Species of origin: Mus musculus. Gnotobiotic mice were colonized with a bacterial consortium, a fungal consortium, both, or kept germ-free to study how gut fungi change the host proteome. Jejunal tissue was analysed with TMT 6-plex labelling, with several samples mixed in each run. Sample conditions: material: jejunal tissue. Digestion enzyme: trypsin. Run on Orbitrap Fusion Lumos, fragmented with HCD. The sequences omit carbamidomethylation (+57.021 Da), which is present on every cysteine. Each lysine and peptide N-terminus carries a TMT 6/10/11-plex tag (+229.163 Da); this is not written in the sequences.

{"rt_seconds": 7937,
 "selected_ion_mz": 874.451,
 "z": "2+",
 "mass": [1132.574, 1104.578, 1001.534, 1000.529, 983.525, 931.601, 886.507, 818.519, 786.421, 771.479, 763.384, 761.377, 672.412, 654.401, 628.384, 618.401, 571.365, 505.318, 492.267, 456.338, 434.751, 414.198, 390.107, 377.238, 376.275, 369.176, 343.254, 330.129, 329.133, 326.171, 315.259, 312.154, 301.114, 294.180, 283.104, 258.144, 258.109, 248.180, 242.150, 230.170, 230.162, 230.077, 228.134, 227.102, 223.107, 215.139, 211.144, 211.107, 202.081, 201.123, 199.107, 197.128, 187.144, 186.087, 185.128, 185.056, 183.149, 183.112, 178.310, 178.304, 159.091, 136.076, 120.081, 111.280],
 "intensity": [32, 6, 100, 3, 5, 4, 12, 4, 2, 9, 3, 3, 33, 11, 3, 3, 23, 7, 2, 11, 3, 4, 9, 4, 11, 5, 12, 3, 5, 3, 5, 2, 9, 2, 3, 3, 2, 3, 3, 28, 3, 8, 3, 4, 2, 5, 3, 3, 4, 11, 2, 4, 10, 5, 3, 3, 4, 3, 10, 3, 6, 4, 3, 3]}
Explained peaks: 343.254: b_1, 456.338: b_2, 571.365: b_3, 672.412: b_4, 771.479: b_5, 886.507: b_6, 1001.534: b_7, 1132.574: b_8, 185.128: y_2-H2O, 414.198: y_4-H2O, 654.401: b_4-H2O, 983.525: b_7-H2O, 315.259: a_1, 1104.578: a_8, 183.112: int(TV-H2O), 186.087: int(AN), 201.123: int(TV), 202.081: int(ND-CO), 230.077: int(ND), 301.114: int(AND), 330.129: int(VDD), 230.170: tag ion
Sequence: LLDTVDDMLANDIA [0.99]
Modifications: only the fixed ones
Chemical formula: C72[13C]4H127N16[15N]O27S
Cleavages seen: 8 of 13
Measured neutral mass: 1746.887 Da
Specificity: one end was not made by the enzyme